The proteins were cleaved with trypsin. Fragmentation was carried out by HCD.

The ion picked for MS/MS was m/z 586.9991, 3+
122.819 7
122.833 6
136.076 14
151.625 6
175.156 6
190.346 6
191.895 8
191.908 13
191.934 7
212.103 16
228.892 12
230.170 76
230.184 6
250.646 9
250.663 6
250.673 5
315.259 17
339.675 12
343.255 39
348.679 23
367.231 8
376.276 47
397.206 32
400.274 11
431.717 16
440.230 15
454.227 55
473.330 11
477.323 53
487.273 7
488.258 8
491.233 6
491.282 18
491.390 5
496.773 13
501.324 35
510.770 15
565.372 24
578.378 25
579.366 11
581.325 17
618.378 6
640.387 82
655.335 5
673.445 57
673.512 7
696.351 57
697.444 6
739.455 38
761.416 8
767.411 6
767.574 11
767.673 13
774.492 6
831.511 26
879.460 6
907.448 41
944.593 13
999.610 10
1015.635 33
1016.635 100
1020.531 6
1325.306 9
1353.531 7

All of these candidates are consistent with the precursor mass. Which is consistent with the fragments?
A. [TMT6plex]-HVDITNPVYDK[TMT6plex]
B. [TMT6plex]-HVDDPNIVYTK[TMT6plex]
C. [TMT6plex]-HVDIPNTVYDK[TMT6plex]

Best fit: B

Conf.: 99%
Identified fragments:
376.276,y1
477.323,y2
640.387,y3
739.455,y4
367.231,b1
581.325,b3
696.351,b4
348.679,b4++
397.206,b5++
907.448,b6
454.227,b6++
1020.531,b7
510.770,b7++
339.675,b4-H2O++
136.076,imm(Y)
230.170,whole tag